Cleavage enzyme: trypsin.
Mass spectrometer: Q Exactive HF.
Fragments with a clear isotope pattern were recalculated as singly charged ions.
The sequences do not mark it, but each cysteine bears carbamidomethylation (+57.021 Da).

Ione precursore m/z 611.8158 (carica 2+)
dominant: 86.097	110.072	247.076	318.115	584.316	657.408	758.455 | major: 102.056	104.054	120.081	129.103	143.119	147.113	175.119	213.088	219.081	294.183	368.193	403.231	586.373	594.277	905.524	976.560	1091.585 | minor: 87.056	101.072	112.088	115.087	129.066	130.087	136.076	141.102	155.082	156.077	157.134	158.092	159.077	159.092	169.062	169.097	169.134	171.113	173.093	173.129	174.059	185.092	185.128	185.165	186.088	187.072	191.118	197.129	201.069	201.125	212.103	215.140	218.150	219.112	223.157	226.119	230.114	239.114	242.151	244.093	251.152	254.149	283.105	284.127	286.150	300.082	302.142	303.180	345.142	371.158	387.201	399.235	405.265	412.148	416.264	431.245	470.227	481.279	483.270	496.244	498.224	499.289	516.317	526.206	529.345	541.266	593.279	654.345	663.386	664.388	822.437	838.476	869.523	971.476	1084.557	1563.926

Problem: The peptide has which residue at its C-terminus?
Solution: Arginine [R].

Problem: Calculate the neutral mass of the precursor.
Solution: It comes to 1221.617 Da, via (m/z − 1.00728) × 2.

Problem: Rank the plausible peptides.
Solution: MDAFTAGILQR
Probability: 99%

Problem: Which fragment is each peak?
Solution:
758.455 → y7+
86.097 → imm(L/I)
247.076 → b2+
657.408 → y6+
318.115 → b3+
120.081 → imm(F)
175.119 → y1+
586.373 → y5+
104.054 → imm(M)
905.524 → y8+
976.560 → y9+
1091.585 → y10+
219.081 → a2+
143.119 → GI-CO internal
416.264 → y3+
101.072 → imm(Q)
191.118 → AF-CO internal
242.151 → LQ internal
187.072 → DA internal
303.180 → y2+
158.092 → y1-NH3+
219.112 → AF internal
112.088 → imm(R-NH3)
159.077 → DA-CO internal
171.113 → GI internal
286.150 → y2-NH3+
173.093 → TA internal
155.082 → TA-H2O internal
212.103 → TAG-H2O internal
129.066 → AG internal
529.345 → y4+
399.235 → y3-NH3+
230.114 → TAG internal